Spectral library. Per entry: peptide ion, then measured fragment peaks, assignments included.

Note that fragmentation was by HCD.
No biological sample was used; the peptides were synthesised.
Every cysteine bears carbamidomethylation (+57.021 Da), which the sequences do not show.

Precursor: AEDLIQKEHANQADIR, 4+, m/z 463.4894
1135.550 : 3 | 1053.506 : 6 = y9 |
1022.465 : 4 | 1005.442 : 7 |
924.461 : 7 = y8 | 894.405 : 4 |
793.374 : 4 | 787.406 : 14 = y7 |
768.415 : 3 = y13 2+ | 765.371 : 7 |
756.436 : 8 | 738.363 : 7 |
730.358 : 5 | 724.413 : 9 |
716.371 : 14 = y6 | 711.876 : 15 = y12 2+ |
703.366 : 4 = y12-NH3 2+ | 699.349 : 5 = y6-NH3 |
691.324 : 4 | 685.402 : 4 |
682.339 : 4 | 655.330 : 13 = y11 2+ |
646.823 : 27 = y11-NH3 2+ | 646.311 : 24 |
645.352 : 7 | 642.460 : 3 |
638.308 : 7 | 625.326 : 4 |
618.302 : 4 | 614.351 : 4 |
602.324 : 9 = y5 | 601.324 : 5 |
596.308 : 6 | 595.857 : 9 |
594.303 : 3 | 591.304 : 12 = y10 2+ |
588.303 : 7 | 587.975 : 3 |
585.302 : 5 = y5-NH3 | 582.793 : 4 = y10-NH3 2+ |
582.299 : 5 = y10-H2O 2+ | 558.300 : 4 |
555.288 : 7 | 538.298 : 4 |
536.293 : 3 | 533.280 : 4 |
503.296 : 10 | 486.272 : 3 |
478.245 : 3 | 474.265 : 11 = y4 |
466.240 : 3 = int KEHA | 455.217 : 4 |
454.240 : 3 | 432.735 : 3 |
431.231 : 3 | 429.198 : 4 = b4 |
427.750 : 8 | 427.244 : 6 |
416.261 : 3 | 414.211 : 41 |
403.229 : 11 = y3 | 383.192 : 5 |
358.160 : 8 = int EDL | 316.113 : 7 = b3 |
288.203 : 100 = y2 | 263.138 : 3 |
245.113 : 4 | 245.077 : 13 |
242.149 : 5 | 240.134 : 8 |
239.150 : 4 | 229.118 : 12 |
227.102 : 5 | 227.066 : 4 |
201.123 : 30 | 201.088 : 13 = b2 |
199.181 : 10 | 199.107 : 3 |
199.071 : 3 | 197.128 : 3 |
185.164 : 7 | 183.149 : 5 |
175.119 : 17 = y1 | 173.128 : 6 |
173.092 : 30 = a2 | 169.133 : 3 |
169.097 : 7 | 157.133 : 4 |
155.082 : 13 | 147.113 : 15 |
145.061 : 3 | 143.117 : 3 |
141.102 : 8 | 136.076 : 13 |
130.086 : 9 | 129.102 : 50 |
127.086 : 3 | 120.081 : 27 |
115.086 : 3 | 110.071 : 15 = imm. H
Estimated confidence: 0.99

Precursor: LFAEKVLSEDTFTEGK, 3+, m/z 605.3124
1353.702 : 1 | 1350.631 : 2 |
1225.594 : 21 = y11 | 1207.592 : 2 = y11-H2O |
1132.582 : 2 = b10 | 1126.526 : 42 = y10 |
1120.546 : 2 | 1108.508 : 4 = y10-H2O |
1019.501 : 3 | 1017.541 : 1 |
1013.443 : 40 = y9 | 1013.194 : 1 |
995.439 : 4 = y9-H2O | 974.505 : 2 |
973.484 : 1 | 926.409 : 12 = y8 |
908.402 : 2 = y8-H2O | 873.432 : 2 |
872.441 : 5 | 859.389 : 2 |
850.922 : 56 = y15 2+ | 841.919 : 7 = y15-H2O 2+ |
840.406 : 1 | 814.418 : 3 |
801.507 : 4 | 797.366 : 20 = y7 |
779.359 : 2 = y7-H2O | 778.402 : 2 |
777.388 : 100 = y14 2+ | 775.430 : 2 |
770.422 : 3 | 769.924 : 3 |
768.383 : 15 = y14-H2O 2+ | 761.394 : 1 |
760.893 : 1 | 759.381 : 2 |
757.416 : 3 | 741.867 : 12 = y13 2+ |
739.404 : 1 | 732.866 : 6 = b13-NH3 2+ |
717.886 : 1 | 688.404 : 12 = b6 |
682.340 : 16 = y6 | 677.349 : 24 = y12 2+ |
670.394 : 2 = b6-H2O | 668.839 : 1 = y12-NH3 2+ |
668.347 : 3 = y12-H2O 2+ | 664.331 : 1 = y6-H2O |
660.409 : 1 = a6 | 628.366 : 3 |
599.639 : 2 = p-NH3 3+ | 589.334 : 2 = b5 |
583.639 : 1 | 581.293 : 14 = y5 |
575.318 : 8 | 566.797 : 1 = b10 2+ |
563.286 : 2 = y5-H2O | 557.317 : 3 |
547.324 : 2 | 541.334 : 12 |
513.341 : 3 | 498.293 : 2 |
476.252 : 3 = int FAEK | 470.296 : 1 = int EKVL |
461.239 : 2 = b4 | 442.261 : 2 |
434.225 : 15 = y4 | 433.157 : 1 = int SEDT |
428.249 : 23 = int AEKV | 410.238 : 6 |
400.255 : 2 | 387.250 : 1 |
357.213 : 2 = int EKV | 348.156 : 3 = int FAE |
341.253 : 1 = int KVL | 333.176 : 7 = y3 |
332.198 : 3 = b3 | 329.182 : 7 = int AEK |
315.166 : 3 = y3-H2O | 311.171 : 2 = int AEK-H2O |
261.159 : 29 = b2 | 258.144 : 3 = int EK |
240.134 : 7 = int EK-H2O | 233.165 : 87 = a2 |
221.129 : 1 | 219.113 : 4 = int FA |
217.081 : 3 = int SE | 204.134 : 13 = y2 |
201.122 : 1 = int LS | 201.087 : 2 = int AE |
191.118 : 2 = int FA-CO | 189.087 : 2 = int SE-CO |
186.123 : 2 = y2-H2O | 183.149 : 2 |
173.092 : 2 = int AE-CO | 147.113 : 3 = y1 |
136.075 : 1 | 130.086 : 1 = y1-NH3 |
129.102 : 27 = y1-H2O | 120.081 : 44 = imm. F
Estimated confidence: 0.99

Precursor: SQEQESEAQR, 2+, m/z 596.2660
1087.449 : 4 | 1079.442 : 5 |
1026.981 : 4 | 1017.473 : 4 |
1008.425 : 6 | 997.663 : 5 |
991.388 : 5 | 976.432 : 100 = y8 |
959.415 : 10 = y8-NH3 | 958.429 : 12 = y8-H2O |
941.392 : 5 | 903.698 : 4 |
891.562 : 5 | 880.361 : 25 |
847.391 : 56 = y7 | 830.374 : 8 |
720.324 : 19 | 719.332 : 50 = y6 |
701.325 : 8 = y6-H2O | 602.245 : 7 = b5 |
601.819 : 5 | 592.262 : 10 |
590.291 : 43 = y5 | 587.756 : 29 = p-NH3 2+ |
587.267 : 12 | 586.781 : 4 |
579.250 : 8 | 578.750 : 8 |
576.307 : 4 | 569.741 : 12 |
564.758 : 8 | 561.729 : 5 |
552.749 : 6 = y9 2+ | 547.742 : 6 |
547.236 : 5 | 543.741 : 7 = y9-H2O 2+ |
540.225 : 8 | 532.728 : 5 |
532.229 : 5 | 523.733 : 4 |
504.709 : 19 | 503.261 : 14 = y4 |
495.705 : 20 | 488.720 : 7 = y8 2+ |
477.248 : 7 | 473.201 : 10 = b4 |
456.171 : 6 = b4-NH3 | 374.214 : 20 = y3 |
372.312 : 4 | 369.140 : 5 |
362.791 : 5 | 352.156 : 3 |
349.178 : 4 | 345.139 : 24 = b3 |
328.112 : 9 = b3-NH3 | 327.130 : 6 = b3-H2O |
313.187 : 6 | 303.176 : 9 = y2 |
258.109 : 9 = int QE | 241.439 : 4 |
240.097 : 11 = int QE-H2O | 216.098 : 76 = b2 |
199.072 : 11 = b2-NH3 | 197.128 : 5 |
185.128 : 6 | 181.060 : 8 |
178.219 : 7 | 175.119 : 15 = y1 |
157.133 : 6 | 147.116 : 3 |
146.813 : 3 | 129.102 : 5 |
112.375 : 2 | 105.065 : 15 |
101.071 : 2 = imm. Q
Estimated confidence: 0.99

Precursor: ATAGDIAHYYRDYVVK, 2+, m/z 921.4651
1807.421 : 9 | 1709.177 : 10 |
1695.792 : 10 = b15 | 1576.346 : 9 |
1506.706 : 10 | 1472.658 : 13 |
1313.654 : 23 = y10 | 1246.586 : 10 |
1242.609 : 16 = y9 | 1241.581 : 9 |
1142.558 : 10 | 1105.559 : 12 = y8 |
1082.249 : 9 | 1057.392 : 9 |
1050.266 : 9 | 991.769 : 9 |
958.504 : 10 | 915.742 : 10 |
912.440 : 100 = p-H2O 2+ | 911.937 : 73 |
903.425 : 28 | 899.440 : 15 |
898.924 : 15 | 889.917 : 9 |
889.437 : 32 | 888.935 : 23 |
885.442 : 14 | 880.906 : 10 |
877.435 : 12 = y15-NH3 2+ | 868.407 : 12 |
857.442 : 40 | 856.937 : 10 |
848.411 : 35 = b15 2+ | 835.410 : 20 = y14 2+ |
799.889 : 10 = y13 2+ | 798.874 : 63 = b14 2+ |
762.359 : 10 | 749.343 : 40 = b13 2+ |
713.879 : 17 = y11 2+ | 690.015 : 9 |
667.803 : 12 = b12 2+ | 611.292 : 12 |
593.055 : 11 | 505.254 : 16 |
470.346 : 11 | 416.177 : 10 = b5 |
404.724 : 10 | 399.194 : 12 |
369.225 : 16 | 345.246 : 9 = y3 |
319.540 : 9 | 282.820 : 9 |
277.127 : 10 | 246.181 : 10 = y2 |
226.121 : 8 = b3-H2O | 184.992 : 5 |
175.119 : 20 | 162.107 : 5 |
155.082 : 9 = b2-H2O | 147.112 : 16 = y1 |
146.530 : 9 | 136.075 : 5 = imm. Y |
129.102 : 22 = y1-H2O | 121.788 : 4 |
120.081 : 4 | 118.183 : 5 |
108.586 : 4 | 104.797 : 3 |
103.853 : 3
Estimated confidence: 0.99

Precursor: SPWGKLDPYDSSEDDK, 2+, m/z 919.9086
1573.280 : 6 | 1468.636 : 6 = y13 |
1170.436 : 6 = y10 | 1114.708 : 5 |
1092.372 : 5 | 1055.418 : 63 = y9 |
1037.407 : 11 = y9-H2O | 1019.415 : 6 |
958.373 : 7 = y8 | 909.306 : 18 |
888.435 : 6 | 860.390 : 7 |
831.346 : 5 | 795.298 : 20 = y7 |
794.283 : 19 | 789.386 : 7 |
784.394 : 10 = b7 | 766.390 : 6 = b7-H2O |
697.371 : 9 = int PWGKLD | 681.285 : 6 |
680.271 : 39 = y6 | 669.370 : 10 = b6 |
662.260 : 7 = y6-H2O | 661.245 : 6 |
651.358 : 9 = b6-H2O | 618.182 : 5 |
600.314 : 9 | 593.240 : 25 = y5 |
578.211 : 7 | 556.291 : 9 = b5 |
506.211 : 12 = y4 | 491.177 : 8 = int DPYD |
488.198 : 6 = y4-H2O | 485.290 : 8 = int WGKL |
469.256 : 10 = int PWGK | 467.278 : 5 |
463.181 : 10 = int PYDS | 441.231 : 5 = b8 2+ |
430.207 : 5 | 428.193 : 14 = b4 |
415.245 : 6 | 414.232 : 14 = int GKLD |
413.175 : 6 | 392.253 : 5 |
377.166 : 31 = y3 | 376.150 : 42 = int DPY |
372.202 : 6 = int WGK | 371.172 : 18 = b3 |
357.211 : 6 = int KLD | 355.175 : 9 |
353.161 : 8 = b3-H2O | 341.162 : 7 = int PWG |
335.140 : 6 | 333.421 : 6 |
311.176 : 6 | 307.289 : 6 |
293.122 : 5 | 284.139 : 25 = int PW |
281.196 : 13 | 262.140 : 45 = y2 |
261.124 : 15 = int PY | 256.144 : 20 = int PW-CO |
252.098 : 7 | 249.701 : 5 |
244.129 : 12 = y2-H2O | 240.135 : 8 |
238.117 : 6 | 233.128 : 26 = int PY-CO |
226.118 : 7 | 224.175 : 6 |
224.103 : 48 | 217.082 : 7 = int SE |
213.087 : 12 = int DP | 199.108 : 7 |
197.164 : 6 | 189.089 : 5 = int SE-CO |
186.123 : 20 = int GK | 185.093 : 40 = b2 |
184.107 : 5 | 175.119 : 10 |
167.080 : 6 = b2-H2O | 159.092 : 100 = imm. W |
159.077 : 6 | 157.097 : 74 = a2 |
147.113 : 30 = y1 | 136.076 : 17 = imm. Y |
133.042 : 7 | 132.081 : 6 |
130.086 : 22 = y1-NH3 | 129.102 : 89 = y1-H2O |
125.071 : 11 | 120.081 : 6 |
115.721 : 2 | 115.087 : 5 |
113.914 : 3 | 113.521 : 2 |
110.071 : 3 | 100.815 : 2
Estimated confidence: 0.99

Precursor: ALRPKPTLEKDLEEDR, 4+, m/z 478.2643
1146.559 : 5 = y9 | 1033.480 : 15 = y8 |
1006.608 : 6 = b9 | 904.437 : 21 = y7 |
776.342 : 49 = y6 | 754.459 : 6 |
729.475 : 5 | 681.902 : 5 |
680.882 : 9 | 672.832 : 22 = y11 2+ |
667.438 : 10 | 666.350 : 6 |
663.832 : 9 = y11-H2O 2+ | 661.316 : 45 = y5 |
629.301 : 15 | 625.869 : 15 |
625.377 : 23 | 624.309 : 43 = y10 2+ |
616.364 : 24 = b11-H2O 2+ | 615.301 : 12 = y10-H2O 2+ |
613.673 : 8 = y15 3+ | 609.336 : 7 |
607.996 : 6 | 607.672 : 6 |
587.307 : 5 | 575.975 : 6 = y14 3+ |
573.786 : 25 = y9 2+ | 570.294 : 6 |
567.855 : 10 = b10 2+ | 566.378 : 100 = b5 |
558.849 : 6 = b10-H2O 2+ | 548.231 : 98 = y4 |
531.216 : 5 | 530.219 : 18 = y4-H2O |
528.276 : 5 | 517.244 : 13 = y8 2+ |
512.320 : 5 | 508.238 : 17 = y8-H2O 2+ |
503.808 : 10 = b9 2+ | 495.344 : 27 = int LRPK |
494.800 : 5 = b9-H2O 2+ | 488.626 : 8 |
486.251 : 7 | 482.956 : 5 |
474.012 : 50 = p-NH3 4+ | 473.761 : 58 = p-H2O 4+ |
469.508 : 8 | 469.261 : 12 |
455.312 : 23 | 454.940 : 5 = b12 3+ |
452.722 : 20 = y7 2+ | 448.890 : 29 = y11 3+ |
445.610 : 17 | 442.884 : 5 |
441.234 : 8 = int PTLE | 439.607 : 12 |
438.284 : 5 = b4 | 430.280 : 4 = b8-H2O 2+ |
425.291 : 10 | 419.189 : 73 = y3 |
417.247 : 14 = b11 3+ | 416.284 : 5 |
411.245 : 14 | 405.572 : 4 |
405.243 : 5 | 401.176 : 10 = y3-H2O |
382.256 : 35 = int RPK | 373.738 : 6 = b7-H2O 2+ |
368.746 : 4 | 365.230 : 4 |
342.683 : 6 | 341.229 : 51 = b3 |
332.218 : 19 = b6 2+ | 318.222 : 4 |
313.235 : 4 = a3 | 290.146 : 42 = y2 |
273.119 : 6 = y2-NH3 | 253.166 : 8 |
243.134 : 9 = int LE | 240.135 : 20 |
226.155 : 31 = int PK | 217.082 : 5 |
215.139 : 18 = int TL | 201.123 : 18 |
199.108 : 11 = int PT | 197.128 : 4 = int TL-H2O |
195.113 : 5 | 189.087 : 8 |
187.144 : 20 = int TL-CO | 185.129 : 8 = b2 |
181.097 : 8 = int PT-H2O | 175.119 : 44 = y1 |
171.113 : 12 = int PT-CO | 157.134 : 30 = a2 |
147.113 : 7 | 136.076 : 5 |
129.102 : 63 | 120.081 : 7 |
115.087 : 7 | 112.087 : 5 = imm. R-NH3
Estimated confidence: 0.99